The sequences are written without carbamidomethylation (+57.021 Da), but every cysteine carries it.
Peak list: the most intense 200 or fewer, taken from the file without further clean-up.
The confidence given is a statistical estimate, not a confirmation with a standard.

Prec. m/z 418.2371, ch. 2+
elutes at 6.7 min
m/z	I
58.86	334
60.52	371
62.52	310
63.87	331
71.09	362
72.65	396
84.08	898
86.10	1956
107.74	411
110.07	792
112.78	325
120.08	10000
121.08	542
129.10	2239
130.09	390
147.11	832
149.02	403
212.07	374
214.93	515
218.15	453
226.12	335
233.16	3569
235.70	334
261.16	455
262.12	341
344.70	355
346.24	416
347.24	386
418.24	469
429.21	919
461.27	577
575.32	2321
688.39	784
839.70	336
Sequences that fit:
#1 FLNDKAK: 99%
Modifications: none
Formula: C38H62N10O11
Matched intensity: 80%
Source protein: UTP--glucose-1-phosphate uridylyltransferase (ASPBRDRAFT_59659, A0A1L9U4G0)
Protein's organism: Aspergillus brasiliensis
Measured neutral mass: 834.460 Da
Identified fragments:
84.08 immonium K-17
86.10 immonium L/I
120.08 immonium F
121.08 immonium F+i
129.10 y1-18
130.09 y1-17
147.11 y1
218.15 y2
233.16 a2
261.16 b2
344.70 y6^2
346.24 y3
418.24 precursor^2
429.21 internal NDKA
461.27 y4
575.32 y5
688.39 y6

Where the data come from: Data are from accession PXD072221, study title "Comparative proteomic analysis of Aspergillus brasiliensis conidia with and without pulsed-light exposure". The sample analysed here came from Aspergillus brasiliensis CBS 101740. Sample details: strain: CBS 101740; material: conidia; treatment: pulsed light; dose: 1.24 J/cm2. Digestion enzyme: trypsin. The instrument was Q Exactive HF.